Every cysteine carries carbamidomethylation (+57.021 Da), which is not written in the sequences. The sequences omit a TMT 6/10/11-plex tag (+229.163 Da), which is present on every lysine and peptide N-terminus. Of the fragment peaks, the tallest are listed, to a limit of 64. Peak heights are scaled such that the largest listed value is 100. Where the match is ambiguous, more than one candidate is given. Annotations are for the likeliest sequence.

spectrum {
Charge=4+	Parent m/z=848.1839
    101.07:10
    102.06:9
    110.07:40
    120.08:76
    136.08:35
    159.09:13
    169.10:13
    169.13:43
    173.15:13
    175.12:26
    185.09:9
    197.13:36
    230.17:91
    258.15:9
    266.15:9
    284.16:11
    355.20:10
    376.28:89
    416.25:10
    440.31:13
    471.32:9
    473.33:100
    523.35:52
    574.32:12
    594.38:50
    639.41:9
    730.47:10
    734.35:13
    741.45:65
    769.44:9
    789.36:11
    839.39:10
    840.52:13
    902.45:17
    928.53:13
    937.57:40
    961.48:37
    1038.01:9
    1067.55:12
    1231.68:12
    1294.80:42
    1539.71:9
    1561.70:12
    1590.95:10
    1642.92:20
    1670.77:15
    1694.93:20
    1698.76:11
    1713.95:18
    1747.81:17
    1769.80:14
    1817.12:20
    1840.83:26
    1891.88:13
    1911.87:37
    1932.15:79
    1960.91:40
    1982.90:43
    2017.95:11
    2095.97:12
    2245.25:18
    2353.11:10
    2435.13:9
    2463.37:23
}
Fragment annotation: imm. Q (101.07) | imm. H (110.07) | imm. F (120.08) | imm. W (159.09) | PV-CO internal (169.13) | PV internal (197.13) | whole tag (230.17) | GTPV internal (355.20) | y1+ (376.28) | b1+ (416.25) | y2+ (523.35) | b3+ (574.32) | y3+ (594.38) | b4+ (734.35) | y4+ (741.45) | y5+ (840.52) | y6+ (937.57) | b6+ (961.48) | b11+ (1561.70) | a12+ (1670.77) | b12+ (1698.76) | b13+ (1769.80) | b14+ (1840.83) | b15+ (1911.87) | b16+ (1982.90) | b22-H2O+ (2435.13)
Putative IDs:
- WASCNIFSTQDHAAAAIAAGGTPVFAFK and a sodium ion in place of a proton (+21.982 Da), position not fixed by the fragments (confidence 90%)
Neutral mass: 3388.706 Da

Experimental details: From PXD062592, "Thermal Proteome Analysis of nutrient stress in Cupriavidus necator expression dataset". Species of origin: Cupriavidus necator H16. Experimental condition: strain: H16; material: cells. The protease here was trypsin. The peptides were measured on Q Exactive. Charge deconvolution was applied to those fragments whose charge was readable.